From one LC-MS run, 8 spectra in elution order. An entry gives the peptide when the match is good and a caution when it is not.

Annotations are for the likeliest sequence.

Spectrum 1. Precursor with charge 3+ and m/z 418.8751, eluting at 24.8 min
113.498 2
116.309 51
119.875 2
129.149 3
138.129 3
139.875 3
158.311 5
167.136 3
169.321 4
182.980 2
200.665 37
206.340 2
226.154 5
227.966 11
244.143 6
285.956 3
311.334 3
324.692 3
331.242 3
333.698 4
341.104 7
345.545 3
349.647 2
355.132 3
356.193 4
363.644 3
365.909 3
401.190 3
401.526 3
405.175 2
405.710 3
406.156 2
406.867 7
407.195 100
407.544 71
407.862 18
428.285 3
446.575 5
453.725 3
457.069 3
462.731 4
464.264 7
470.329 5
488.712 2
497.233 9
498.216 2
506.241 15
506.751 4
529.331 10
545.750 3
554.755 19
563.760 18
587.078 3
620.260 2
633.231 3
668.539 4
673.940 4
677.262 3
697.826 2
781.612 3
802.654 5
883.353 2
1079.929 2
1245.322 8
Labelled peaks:
- 554.755: b10++
- 563.760: y10++
- 529.331: y5+
- 226.154: y2-H2O+
- 462.731: y8++
- 333.698: y6++
- 363.644: b6++
- 428.285: y4+
- 324.692: y6-H2O++
- 545.750: b10-H2O++
- 355.132: b6-NH3++
- 453.725: y8-H2O++
Suggested sequence: KDSPC[+58.0055]HTALPK
Confidence: fairly high
Measured neutral mass: 1253.603 Da

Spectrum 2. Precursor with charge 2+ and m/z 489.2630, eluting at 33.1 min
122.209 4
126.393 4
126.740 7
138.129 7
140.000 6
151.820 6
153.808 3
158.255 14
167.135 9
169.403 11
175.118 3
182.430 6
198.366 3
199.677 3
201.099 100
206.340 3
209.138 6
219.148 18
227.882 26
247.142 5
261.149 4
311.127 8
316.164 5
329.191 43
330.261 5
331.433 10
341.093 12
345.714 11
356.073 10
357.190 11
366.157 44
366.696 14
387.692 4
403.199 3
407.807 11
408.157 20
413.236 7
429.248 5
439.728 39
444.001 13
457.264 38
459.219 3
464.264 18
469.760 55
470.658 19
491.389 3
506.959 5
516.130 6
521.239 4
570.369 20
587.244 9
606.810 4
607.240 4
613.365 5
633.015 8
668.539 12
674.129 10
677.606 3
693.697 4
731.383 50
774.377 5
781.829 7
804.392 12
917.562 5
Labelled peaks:
- 731.383: y6+
- 329.191: y3+
- 439.728: y7++
- 570.369: y5+
- 408.157: b3+
- 219.148: a2+
- 316.164: b5-H2O++
- 247.142: b2+
- 521.239: b4+
- 175.118: y1+
- 403.199: C[+58.0055]LK internal
Suggested sequence: VFC[+58.0055]LKPGR
Confidence: fairly high
Measured neutral mass: 976.511 Da

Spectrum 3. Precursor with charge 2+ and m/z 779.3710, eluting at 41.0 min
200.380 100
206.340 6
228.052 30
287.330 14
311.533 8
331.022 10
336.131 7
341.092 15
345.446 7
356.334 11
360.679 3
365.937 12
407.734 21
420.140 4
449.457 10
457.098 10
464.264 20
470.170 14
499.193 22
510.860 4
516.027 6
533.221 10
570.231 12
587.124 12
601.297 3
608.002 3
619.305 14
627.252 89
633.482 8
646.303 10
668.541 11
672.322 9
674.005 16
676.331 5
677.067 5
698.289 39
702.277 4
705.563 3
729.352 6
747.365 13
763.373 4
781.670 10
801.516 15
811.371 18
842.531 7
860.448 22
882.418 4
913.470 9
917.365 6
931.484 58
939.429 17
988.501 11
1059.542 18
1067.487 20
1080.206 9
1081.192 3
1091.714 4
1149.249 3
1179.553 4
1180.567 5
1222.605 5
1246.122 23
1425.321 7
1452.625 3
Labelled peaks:
- 627.252: y5+
- 931.484: b10+
- 698.289: y6+
- 499.193: y3+
- 860.448: b9+
- 1067.487: y11+
- 1059.542: b12+
- 811.371: y7+
- 939.429: y9+
- 619.305: b6+
- 747.365: b8+
- 570.231: y4+
- 988.501: b11+
- 913.470: b10-H2O+
- 672.322: y13++
- 336.131: y2+
- 729.352: b8-H2O+
- 1222.605: b13+
- 676.331: b7+
- 1180.567: y12+
- 882.418: y8+
- 601.297: b6-H2O+
Suggested sequence: DVYLGAGALAGAYC[+58.0055]R
Confidence: fairly high
Measured neutral mass: 1556.727 Da

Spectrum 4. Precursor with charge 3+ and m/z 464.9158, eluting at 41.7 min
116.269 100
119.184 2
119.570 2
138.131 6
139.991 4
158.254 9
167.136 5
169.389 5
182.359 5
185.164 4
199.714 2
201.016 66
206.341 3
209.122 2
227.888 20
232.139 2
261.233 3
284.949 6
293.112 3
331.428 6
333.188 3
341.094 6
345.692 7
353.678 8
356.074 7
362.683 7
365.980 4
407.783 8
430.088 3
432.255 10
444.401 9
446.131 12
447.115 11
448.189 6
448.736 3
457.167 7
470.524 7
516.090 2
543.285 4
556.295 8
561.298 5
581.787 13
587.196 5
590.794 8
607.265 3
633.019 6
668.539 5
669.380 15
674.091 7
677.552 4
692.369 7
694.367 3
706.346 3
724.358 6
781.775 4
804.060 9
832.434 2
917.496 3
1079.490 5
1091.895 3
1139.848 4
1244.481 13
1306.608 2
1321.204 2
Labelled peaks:
- 669.380: b6+
- 581.787: y10-H2O++
- 432.255: y4+
- 556.295: b5+
- 353.678: y6-H2O++
- 590.794: y10++
- 362.683: y6++
- 724.358: y6+
- 561.298: y5+
- 543.285: y5-H2O+
- 185.164: a2+
- 706.346: y6-H2O+
- 333.188: y3+
- 232.139: y2+
Suggested sequence: LVDEVIYEVTGR
Confidence: high
Monoisotopic mass: 1391.7296 Da; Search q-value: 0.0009; Measured neutral mass: 1391.726 Da

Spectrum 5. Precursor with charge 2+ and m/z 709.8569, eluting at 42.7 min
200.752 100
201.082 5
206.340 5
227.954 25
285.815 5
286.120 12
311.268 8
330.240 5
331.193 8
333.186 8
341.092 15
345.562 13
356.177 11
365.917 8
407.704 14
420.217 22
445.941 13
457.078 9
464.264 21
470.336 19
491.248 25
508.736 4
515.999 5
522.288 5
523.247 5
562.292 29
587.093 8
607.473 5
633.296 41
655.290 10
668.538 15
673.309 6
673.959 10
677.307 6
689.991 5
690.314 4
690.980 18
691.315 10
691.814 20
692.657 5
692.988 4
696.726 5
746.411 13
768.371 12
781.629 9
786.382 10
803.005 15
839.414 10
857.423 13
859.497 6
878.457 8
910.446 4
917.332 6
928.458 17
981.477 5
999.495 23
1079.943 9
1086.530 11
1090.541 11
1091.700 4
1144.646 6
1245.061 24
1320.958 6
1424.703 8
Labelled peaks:
- 562.292: y6+
- 999.495: b10+
- 420.217: y4+
- 928.458: b9+
- 746.411: y8+
- 857.423: b8+
- 768.371: b7-H2O+
- 1086.530: b11+
- 786.382: b7+
- 655.290: b6-H2O+
- 839.414: b8-H2O+
- 333.186: y3+
- 859.497: y9+
- 981.477: b10-H2O+
- 910.446: b9-H2O+
Suggested sequence: EATEELIAAASSAR
Confidence: high
Monoisotopic mass: 1417.7049 Da; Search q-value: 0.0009; Measured neutral mass: 1417.699 Da

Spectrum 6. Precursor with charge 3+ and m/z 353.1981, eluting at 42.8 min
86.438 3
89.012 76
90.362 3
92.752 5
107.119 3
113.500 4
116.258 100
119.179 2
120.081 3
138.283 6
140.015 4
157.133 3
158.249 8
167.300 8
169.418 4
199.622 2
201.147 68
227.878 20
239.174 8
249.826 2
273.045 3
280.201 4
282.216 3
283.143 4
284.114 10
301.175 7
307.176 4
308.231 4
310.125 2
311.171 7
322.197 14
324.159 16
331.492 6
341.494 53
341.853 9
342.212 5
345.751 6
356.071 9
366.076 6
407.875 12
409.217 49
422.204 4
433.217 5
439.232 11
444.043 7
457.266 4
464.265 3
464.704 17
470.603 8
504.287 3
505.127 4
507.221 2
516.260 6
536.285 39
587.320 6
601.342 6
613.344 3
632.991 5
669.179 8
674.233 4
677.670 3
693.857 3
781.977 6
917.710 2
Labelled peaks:
- 409.217: y3+
- 536.285: b4+
- 439.232: b3+
- 301.175: y5-H2O++
- 601.342: y5-H2O+
- 422.204: b3-NH3+
- 504.287: y4-H2O+
- 120.081: imm F
Suggested sequence: KYFPLSFR
Confidence: medium
Measured neutral mass: 1056.572 Da

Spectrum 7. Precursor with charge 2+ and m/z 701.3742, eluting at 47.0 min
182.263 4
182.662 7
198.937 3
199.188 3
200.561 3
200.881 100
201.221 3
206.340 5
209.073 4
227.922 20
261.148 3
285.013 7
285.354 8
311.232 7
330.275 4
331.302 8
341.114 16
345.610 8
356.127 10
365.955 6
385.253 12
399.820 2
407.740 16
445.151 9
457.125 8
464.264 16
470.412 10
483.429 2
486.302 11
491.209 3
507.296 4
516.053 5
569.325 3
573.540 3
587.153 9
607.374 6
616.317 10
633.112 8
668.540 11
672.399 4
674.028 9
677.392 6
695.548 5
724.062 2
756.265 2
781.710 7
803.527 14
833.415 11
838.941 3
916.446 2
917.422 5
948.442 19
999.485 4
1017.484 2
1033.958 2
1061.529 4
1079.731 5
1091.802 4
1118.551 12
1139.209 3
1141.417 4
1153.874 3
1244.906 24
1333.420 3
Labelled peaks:
- 948.442: y8+
- 1118.551: y10+
- 385.253: y3+
- 833.415: y7+
- 486.302: y4+
- 616.317: y11++
- 1061.529: y9+
- 672.399: y6+
- 999.485: b10-H2O+
- 569.325: b6+
- 1017.484: b10+
- 916.446: b9+
Suggested sequence: IGIGLDC[+58.0055]SVTPLR
Confidence: fairly high
Measured neutral mass: 1400.734 Da

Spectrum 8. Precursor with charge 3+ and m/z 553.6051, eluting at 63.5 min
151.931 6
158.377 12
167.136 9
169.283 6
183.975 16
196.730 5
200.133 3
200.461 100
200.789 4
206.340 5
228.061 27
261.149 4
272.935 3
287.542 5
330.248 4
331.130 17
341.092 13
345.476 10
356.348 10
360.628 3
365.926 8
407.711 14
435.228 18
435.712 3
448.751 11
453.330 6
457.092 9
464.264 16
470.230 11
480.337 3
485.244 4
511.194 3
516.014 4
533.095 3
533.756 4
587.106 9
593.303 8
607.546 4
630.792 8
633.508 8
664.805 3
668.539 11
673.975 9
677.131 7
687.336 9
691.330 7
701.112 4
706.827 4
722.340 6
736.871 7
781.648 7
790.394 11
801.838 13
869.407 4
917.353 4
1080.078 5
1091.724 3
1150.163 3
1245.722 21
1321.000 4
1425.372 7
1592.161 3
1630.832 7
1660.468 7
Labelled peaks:
- 790.394: b7+
- 687.336: y11++
- 593.303: y5+
- 630.792: y10++
- 691.330: b6+
- 736.871: y12++
- 722.340: y6+
- 869.407: y7+
Suggested sequence: DAVLYEVFEDFGVR
Confidence: fairly high
Monoisotopic mass: 1657.7988 Da; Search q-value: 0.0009; Measured neutral mass: 1657.793 Da

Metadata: The sample was sourced from Bombyx mori. Proteins extracted, separated by SDS-PAGE, in-gel digested; peptides analysed by shotgun nanoflow LC-MS/MS on an Ettan MDLC system coupled to an LTQ-Orbitrap. The protease here was trypsin. These spectra were measured on LTQ Orbitrap.